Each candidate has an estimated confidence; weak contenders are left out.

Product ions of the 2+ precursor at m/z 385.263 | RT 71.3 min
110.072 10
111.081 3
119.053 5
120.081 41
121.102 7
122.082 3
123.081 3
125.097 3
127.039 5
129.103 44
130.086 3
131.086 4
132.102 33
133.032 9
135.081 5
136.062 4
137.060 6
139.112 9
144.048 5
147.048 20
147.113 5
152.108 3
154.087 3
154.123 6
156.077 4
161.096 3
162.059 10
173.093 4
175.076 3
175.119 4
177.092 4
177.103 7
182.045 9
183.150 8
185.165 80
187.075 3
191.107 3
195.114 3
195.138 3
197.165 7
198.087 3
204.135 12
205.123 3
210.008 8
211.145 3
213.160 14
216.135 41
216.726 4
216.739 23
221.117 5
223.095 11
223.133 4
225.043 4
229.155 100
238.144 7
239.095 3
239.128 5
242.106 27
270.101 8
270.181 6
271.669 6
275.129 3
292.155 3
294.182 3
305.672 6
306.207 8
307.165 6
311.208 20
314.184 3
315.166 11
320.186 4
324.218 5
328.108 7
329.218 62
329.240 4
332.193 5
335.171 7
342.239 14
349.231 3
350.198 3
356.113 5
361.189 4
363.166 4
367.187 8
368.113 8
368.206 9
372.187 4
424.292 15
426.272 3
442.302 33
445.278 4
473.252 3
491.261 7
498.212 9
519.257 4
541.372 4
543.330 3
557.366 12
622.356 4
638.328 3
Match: VLSKIPL (75%)
Interpreted peaks:
132.102	y1
185.165	a2
211.145	y2-H2O
213.160	b2
229.155	y2
270.181	y5-H2O^2
311.208	internal-LSK-H2O
329.218	internal-LSK
342.239	y3
426.272	internal-SKIP
442.302	internal-LSKI
541.372	b5
557.366	y5

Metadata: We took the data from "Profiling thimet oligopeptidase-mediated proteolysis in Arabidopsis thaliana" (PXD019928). The sample material stems from Arabidopsis thaliana. Recorded for this sample: strain: Col-0; material: leaf (rosette); genotype: wild type; time: 6 weeks; extract: TCA/acetone extract, SCX peptide enrichment. The digesting enzyme was trypsin. The measurements were made on Q Exactive HF-X.